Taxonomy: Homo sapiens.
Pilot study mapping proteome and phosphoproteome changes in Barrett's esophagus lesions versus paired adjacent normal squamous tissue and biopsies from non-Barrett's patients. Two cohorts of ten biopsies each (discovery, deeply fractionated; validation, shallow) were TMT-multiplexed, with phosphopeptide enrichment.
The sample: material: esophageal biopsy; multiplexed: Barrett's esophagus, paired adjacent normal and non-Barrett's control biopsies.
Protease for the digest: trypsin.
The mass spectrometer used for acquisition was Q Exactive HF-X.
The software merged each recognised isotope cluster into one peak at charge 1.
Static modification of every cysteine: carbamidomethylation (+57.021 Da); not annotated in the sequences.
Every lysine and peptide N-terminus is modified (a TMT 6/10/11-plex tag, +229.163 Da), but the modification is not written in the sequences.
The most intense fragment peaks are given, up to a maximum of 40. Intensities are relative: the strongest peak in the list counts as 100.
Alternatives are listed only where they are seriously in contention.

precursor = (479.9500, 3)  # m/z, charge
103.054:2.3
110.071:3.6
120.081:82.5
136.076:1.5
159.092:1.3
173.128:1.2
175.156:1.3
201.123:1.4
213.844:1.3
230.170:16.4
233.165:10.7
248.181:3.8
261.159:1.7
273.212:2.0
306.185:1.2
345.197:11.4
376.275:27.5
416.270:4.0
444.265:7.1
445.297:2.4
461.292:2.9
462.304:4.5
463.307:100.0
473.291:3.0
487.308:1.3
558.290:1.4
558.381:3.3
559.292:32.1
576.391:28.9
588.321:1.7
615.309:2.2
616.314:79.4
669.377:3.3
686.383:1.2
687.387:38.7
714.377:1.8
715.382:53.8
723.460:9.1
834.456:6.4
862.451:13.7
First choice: DVDGVFLSK
Reliability: 99%
Competing matches: none
Mods: only the fixed ones
Chemical formula: C60[13C]8H110N12[15N]2O19
Backbone bonds with an ion: 8 of 8
Source protein: Keratin, type II cytoskeletal 78 (KRT78, Q8N1N4)
Protein positions: 221-229
Species: Homo sapiens
Stretches of unproven order: none
Matched peaks: y1 at 376.275 | y2 at 463.307 | y3 at 576.391 | y4 at 723.460 | b1 at 345.197 | b2 at 444.265 | b3 at 559.292 | b4 at 616.314 | b5 at 715.382 | b6 at 862.451 | y2-18 at 445.297 | y3-18 at 558.381 | a2 at 416.270 | a4 at 588.321 | a5 at 687.387 | a6 at 834.456 | int. LS-28 at 173.128 | int. LS at 201.123 | int. FL-28 at 233.165 | int. FL at 261.159 | imm(F) at 120.081 | whole tag at 230.170